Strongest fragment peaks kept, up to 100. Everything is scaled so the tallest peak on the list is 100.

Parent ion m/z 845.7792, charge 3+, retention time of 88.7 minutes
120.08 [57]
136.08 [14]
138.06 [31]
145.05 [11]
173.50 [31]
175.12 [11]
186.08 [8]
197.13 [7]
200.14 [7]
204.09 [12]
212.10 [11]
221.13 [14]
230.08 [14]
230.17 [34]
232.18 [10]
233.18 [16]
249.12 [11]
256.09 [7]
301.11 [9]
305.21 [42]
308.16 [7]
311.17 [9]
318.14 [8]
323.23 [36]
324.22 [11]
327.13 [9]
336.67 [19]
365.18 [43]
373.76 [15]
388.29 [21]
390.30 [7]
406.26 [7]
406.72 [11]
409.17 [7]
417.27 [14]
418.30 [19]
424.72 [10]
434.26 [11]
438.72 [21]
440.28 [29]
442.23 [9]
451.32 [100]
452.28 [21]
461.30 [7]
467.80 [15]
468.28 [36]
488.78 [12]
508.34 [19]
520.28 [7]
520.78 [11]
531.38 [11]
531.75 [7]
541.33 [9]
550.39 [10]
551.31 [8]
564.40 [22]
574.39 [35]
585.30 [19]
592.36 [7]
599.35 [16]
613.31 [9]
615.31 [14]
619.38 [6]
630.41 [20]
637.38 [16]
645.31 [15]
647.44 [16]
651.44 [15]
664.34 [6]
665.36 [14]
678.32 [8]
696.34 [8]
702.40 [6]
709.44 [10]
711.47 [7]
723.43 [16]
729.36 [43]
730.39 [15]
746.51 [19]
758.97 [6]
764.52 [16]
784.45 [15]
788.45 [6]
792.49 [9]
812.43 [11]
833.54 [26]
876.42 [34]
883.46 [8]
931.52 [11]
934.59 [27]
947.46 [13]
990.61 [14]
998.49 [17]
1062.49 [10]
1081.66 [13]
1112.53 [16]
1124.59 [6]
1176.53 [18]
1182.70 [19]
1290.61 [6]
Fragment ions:
451.32: y1
564.40: y2
468.28: b1
615.31: b2
729.36: b4
876.42: b5
947.46: b6
1062.49: b7
1176.53: b8
647.44: y3-CH4SO
746.51: y4-CH4SO
833.54: y5-CH4SO
934.59: y6-CH4SO
1081.66: y7-CH4SO
1182.70: y8-CH4SO
551.31: b2-CH4SO
665.36: b4-CH4SO
812.43: b5-CH4SO
883.46: b6-CH4SO
998.49: b7-CH4SO
1112.53: b8-CH4SO
440.28: a1
301.11: int ADN
120.08: immonium F
136.08: immonium Y
305.21: whole tag
Interpretation: [TMTpro]-YM[Oxidation]GGFADNITFTSVM[Oxidation]LK[TMTpro], 99%
Theoretical neutral mass: 2534.3046 Da
Precursor mass error: +4.4 ppm
Share of listed intensity explained: 39%
Backbone bonds with an ion: 9 of 16
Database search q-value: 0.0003

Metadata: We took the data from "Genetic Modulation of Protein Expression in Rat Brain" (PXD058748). Origin (species): Rattus norvegicus. Sample conditions: material: whole brain. Enzyme used for proteolysis: trypsin. Spectra were recorded on Orbitrap Fusion using HCD fragmentation.